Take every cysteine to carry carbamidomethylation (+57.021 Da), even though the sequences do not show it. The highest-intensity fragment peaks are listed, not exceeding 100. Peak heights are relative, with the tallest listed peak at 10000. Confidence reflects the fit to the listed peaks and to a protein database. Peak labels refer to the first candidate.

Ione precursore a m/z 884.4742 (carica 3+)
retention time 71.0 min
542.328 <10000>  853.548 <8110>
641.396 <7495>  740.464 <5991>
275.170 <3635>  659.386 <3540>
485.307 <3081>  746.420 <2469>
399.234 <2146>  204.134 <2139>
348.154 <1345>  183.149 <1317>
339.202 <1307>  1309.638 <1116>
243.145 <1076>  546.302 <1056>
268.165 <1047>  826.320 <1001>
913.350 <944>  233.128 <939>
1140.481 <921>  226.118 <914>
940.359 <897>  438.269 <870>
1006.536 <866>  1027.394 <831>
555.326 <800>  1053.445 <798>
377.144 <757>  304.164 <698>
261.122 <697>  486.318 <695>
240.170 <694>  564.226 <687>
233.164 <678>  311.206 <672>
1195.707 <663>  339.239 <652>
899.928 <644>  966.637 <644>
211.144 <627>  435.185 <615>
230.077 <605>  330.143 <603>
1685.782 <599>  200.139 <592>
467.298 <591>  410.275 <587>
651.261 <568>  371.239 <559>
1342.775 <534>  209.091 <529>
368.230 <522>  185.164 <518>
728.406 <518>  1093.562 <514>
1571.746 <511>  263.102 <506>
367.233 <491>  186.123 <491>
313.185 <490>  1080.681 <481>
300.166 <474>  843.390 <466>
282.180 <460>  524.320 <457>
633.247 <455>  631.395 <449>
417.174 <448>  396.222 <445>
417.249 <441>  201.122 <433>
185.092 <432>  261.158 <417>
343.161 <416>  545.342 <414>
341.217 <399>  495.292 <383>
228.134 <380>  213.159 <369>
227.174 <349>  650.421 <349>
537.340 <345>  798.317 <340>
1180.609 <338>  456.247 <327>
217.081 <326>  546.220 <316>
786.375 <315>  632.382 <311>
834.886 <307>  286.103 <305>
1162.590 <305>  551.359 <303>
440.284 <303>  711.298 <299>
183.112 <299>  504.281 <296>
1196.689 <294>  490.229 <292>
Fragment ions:
y2: 204.134
y3: 275.170
y5: 485.307
y6: 542.328
y7: 641.396
y8: 740.464
y9: 853.548
y10: 966.637
y11: 1080.681
y12: 1195.707
y13: 1342.775
b2: 243.145
b3: 300.166
b4: 399.234
b5: 546.302
b6: 659.386
b7: 746.420
b9: 1006.536
b10: 1093.562
b11: 1180.609
b12: 1309.638
b14: 1571.746
b14(2+): 786.375
b15: 1685.782
b15(2+): 843.390
b16(2+): 899.928
y2-H2O: 186.123
b2-NH3: 226.118
b7-H2O: 728.406
b11-H2O: 1162.590
b15-NH3(2+): 834.886
a4: 371.239
a6: 631.395
internal IS-H2O: 183.112
internal PI-CO: 183.149
internal SP: 185.092
internal LV-CO: 185.164
internal NI-CO: 200.139
internal IS: 201.122
internal PI: 211.144
internal LV: 213.159
internal SE: 217.081
internal IL: 227.174
internal NI: 228.134
internal DN: 230.077
internal PY-CO: 233.128
internal FI-CO: 233.164
internal PY: 261.122
internal FI: 261.158
internal FD: 263.102
internal GPI: 268.165
internal PIA: 282.180
internal GVF: 304.164
internal SPY-H2O: 330.143
internal GPIA: 339.202
internal NIL: 341.217
internal DNI: 343.161
internal SPY: 348.154
internal VGPI: 367.233
internal FDN: 377.144
internal GVFI: 417.249
internal SPYS: 435.185
internal NILV: 440.284
internal DNIL: 456.247
internal FDNI: 490.229
internal PYSSE: 564.226
internal PYSSEF: 711.298
Match: NKGVFISPYSSEFDNILVVGPIAGK
Match confidence: near certain
Modified residues: none
Error: +0.0 ppm
Matched intensity: 82%
Bond coverage: 20 of 24
Observed mass: 2650.401 Da

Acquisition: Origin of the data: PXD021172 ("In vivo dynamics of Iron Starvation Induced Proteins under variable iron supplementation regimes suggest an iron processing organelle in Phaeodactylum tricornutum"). Taxonomy: Phaeodactylum tricornutum. Recorded for this sample: material: cells. Proteolysis was carried out with trypsin. Instrument | Q Exactive Plus.